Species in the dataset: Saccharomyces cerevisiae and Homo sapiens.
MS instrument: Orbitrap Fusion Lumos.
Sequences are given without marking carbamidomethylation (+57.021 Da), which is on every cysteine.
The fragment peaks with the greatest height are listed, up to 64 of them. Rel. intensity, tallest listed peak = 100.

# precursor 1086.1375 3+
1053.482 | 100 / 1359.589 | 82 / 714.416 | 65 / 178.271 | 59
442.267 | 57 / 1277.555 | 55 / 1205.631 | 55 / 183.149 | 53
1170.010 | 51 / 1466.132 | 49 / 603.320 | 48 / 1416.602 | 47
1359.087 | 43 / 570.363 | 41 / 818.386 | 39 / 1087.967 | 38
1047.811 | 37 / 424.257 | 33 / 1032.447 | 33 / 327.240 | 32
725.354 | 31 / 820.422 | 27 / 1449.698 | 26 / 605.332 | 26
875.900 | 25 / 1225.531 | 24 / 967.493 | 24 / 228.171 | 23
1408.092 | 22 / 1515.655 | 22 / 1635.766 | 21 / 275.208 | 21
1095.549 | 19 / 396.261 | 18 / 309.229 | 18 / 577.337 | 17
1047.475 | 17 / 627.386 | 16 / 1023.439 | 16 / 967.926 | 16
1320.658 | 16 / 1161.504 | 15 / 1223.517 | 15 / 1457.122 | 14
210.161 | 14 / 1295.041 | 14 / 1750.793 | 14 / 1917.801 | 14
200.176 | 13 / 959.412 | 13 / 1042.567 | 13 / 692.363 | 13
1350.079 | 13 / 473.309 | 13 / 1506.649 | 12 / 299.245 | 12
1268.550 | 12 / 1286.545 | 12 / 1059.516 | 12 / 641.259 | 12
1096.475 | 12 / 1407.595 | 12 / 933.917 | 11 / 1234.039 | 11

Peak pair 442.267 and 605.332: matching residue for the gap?
The residue matching the gap of 163.065 is tyrosine (Y), residue mass 163.063.

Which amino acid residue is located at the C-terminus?
The residue is lysine (K).

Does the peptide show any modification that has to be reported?
Yes, it bears phosphorylation on S11.

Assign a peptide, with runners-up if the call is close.
#1 KVVDYSQFQES(ph)DDADEDYGRDSGPPTKK | 99%

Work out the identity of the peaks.
1053.482 (precursor-H3PO4+++) | 1359.589 (y24-H3PO4++ 13C) | 714.416 (y7) | 442.267 (b4) | 1277.555 (y23-H3PO4++) | 1205.631 (y11) | 1170.010 (y21-H3PO4++) | 1466.132 (y26-H3PO4++) | 603.320 (y11++) | 1416.602 (y25-H3PO4++) | 1359.087 (y24-H3PO4++) | 570.363 (y5) | 818.386 (y15++) | 424.257 (b4-H2O) | 1032.447 (y19-H3PO4++) | 327.240 (b3) | 725.354 (y13++) | 820.422 (b7) | 1449.698 (y13) | 605.332 (b5) | 875.900 (y16++) | 967.493 (b8) | 228.171 (b2) | 1635.766 (y15) | 275.208 (y2) | 1095.549 (b9) | 309.229 (b3-H2O) | 577.337 (a5) | 627.386 (y6) | 967.926 (y18-H3PO4++) | 1320.658 (y12) | 210.161 (b2-H2O) | 1295.041 (b23-H3PO4++) | 1750.793 (y16) | 200.176 (a2) | 1042.567 (y10) | 692.363 (b6) | 473.309 (y4) | 299.245 (a3) | 1096.475 (y20-H3PO4++) | 1234.039 (y22-H3PO4++)

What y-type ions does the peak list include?
y2, y4, y5, y6, y7, y10, y11, y12, y13, y15 and y16.

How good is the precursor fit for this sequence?
Expected m/z 1086.1367; deviation +0.8 ppm.